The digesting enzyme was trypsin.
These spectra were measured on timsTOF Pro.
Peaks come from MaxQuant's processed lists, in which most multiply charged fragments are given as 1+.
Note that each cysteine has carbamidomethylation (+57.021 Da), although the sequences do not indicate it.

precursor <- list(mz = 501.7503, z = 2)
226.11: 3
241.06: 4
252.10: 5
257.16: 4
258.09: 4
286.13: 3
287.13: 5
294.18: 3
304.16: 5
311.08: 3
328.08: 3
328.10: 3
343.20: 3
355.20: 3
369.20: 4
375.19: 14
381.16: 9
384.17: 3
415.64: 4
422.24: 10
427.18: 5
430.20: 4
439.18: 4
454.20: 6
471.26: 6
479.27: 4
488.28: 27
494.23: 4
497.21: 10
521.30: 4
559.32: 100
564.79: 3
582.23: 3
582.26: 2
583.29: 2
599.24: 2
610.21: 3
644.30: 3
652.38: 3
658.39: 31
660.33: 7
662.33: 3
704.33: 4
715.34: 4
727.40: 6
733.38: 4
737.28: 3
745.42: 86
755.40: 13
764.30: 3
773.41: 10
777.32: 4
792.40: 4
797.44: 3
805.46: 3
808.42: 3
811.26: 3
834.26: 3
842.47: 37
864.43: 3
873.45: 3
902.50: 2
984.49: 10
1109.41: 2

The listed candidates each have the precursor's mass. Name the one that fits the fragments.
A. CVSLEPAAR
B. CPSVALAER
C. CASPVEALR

Answer: B
b and y ion matches: 1 for A, 8 for B and 3 for C.

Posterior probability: 0.99
Assignments:
- 304.16: y2
- 375.19: y3
- 488.28: y4
- 559.32: y5
- 658.39: y6
- 745.42: y7
- 842.47: y8
- 258.09: b2
- 287.13: y2-17
- 471.26: y4-17
- 727.40: y7-18
- 497.21: b5-18
- 355.20: int(PSVA)